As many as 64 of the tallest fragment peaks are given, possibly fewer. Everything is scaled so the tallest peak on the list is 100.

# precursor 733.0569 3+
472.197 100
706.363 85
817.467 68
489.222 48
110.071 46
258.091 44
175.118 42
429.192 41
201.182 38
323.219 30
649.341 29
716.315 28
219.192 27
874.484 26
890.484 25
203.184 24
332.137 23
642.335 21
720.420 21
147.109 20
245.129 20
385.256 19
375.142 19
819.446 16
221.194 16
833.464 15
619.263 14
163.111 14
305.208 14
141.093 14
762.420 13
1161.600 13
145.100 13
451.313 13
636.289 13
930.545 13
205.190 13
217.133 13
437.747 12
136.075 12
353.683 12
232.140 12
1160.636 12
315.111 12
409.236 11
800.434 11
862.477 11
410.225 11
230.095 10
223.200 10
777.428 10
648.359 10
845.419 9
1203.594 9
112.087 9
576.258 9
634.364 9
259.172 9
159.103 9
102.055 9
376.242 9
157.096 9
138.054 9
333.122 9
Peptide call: [+304.2054]-AASD[+57.0215]IAM[+15.9949]TELPPTHPIR (70%)
Observed mass: 2196.149 Da
Peak identities:
y(1)+: 175.118
y(3)+: 385.256
y(6)+: 720.420
y(7)+: 817.467
y(7)++: 409.236
y(8)+: 930.545
y(10)+: 1160.636
b(4)+: 706.363
b(5)+: 819.446
b(6)+: 890.484
y(7)-NH3+: 800.434
imm(E): 102.055
imm(H): 110.071
imm(R-NH3): 112.087

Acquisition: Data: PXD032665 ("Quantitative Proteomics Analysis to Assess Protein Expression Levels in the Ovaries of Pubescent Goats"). The specimen is from Capra hircus. The sample: strain: Anhui white goat; material: ovary; itraq mix: prepubertal and pubertal ovaries. Protease used: trypsin. Instrument of acquisition: Q Exactive HF.